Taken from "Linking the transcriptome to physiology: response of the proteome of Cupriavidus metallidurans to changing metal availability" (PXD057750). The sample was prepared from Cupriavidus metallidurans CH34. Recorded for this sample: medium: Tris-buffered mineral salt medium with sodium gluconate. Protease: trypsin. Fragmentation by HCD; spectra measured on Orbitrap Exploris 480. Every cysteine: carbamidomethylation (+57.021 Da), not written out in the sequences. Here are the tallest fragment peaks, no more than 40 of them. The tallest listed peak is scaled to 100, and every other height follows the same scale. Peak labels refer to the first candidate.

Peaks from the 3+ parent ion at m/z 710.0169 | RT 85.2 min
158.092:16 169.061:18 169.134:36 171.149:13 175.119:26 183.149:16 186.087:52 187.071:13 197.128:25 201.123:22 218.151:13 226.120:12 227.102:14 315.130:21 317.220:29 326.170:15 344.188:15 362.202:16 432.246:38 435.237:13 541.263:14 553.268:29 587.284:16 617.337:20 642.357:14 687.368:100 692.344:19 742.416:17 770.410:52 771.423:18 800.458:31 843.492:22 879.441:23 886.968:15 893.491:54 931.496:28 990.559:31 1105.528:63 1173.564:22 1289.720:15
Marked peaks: 362.20 (y3 +SQK), 687.37 (y6 +PLD), 344.19 (y6(2+)), 800.46 (y7 +L), 931.50 (y8 +M), 186.09 (b2 +AN), 169.06 (b2-17), 158.09 (a2), 326.17 (int. PLD), 541.26 (int. PLDSQ)
Interpretation: ANTSLNGPNDNVMLPLDSQK
Probability: 0.90
Chemical formula: C88H146N26O33S
Calculated monoisotopic mass: 2127.0266 Da
From protein: Fumarylacetoacetate hydrolase family protein (Rmet_0020, Q1LSH0)
Position in protein: 100-119
Taxon: Cupriavidus metallidurans
Order not shown by the fragments: A1-N2, T3-V12, P15-D17, S18-K20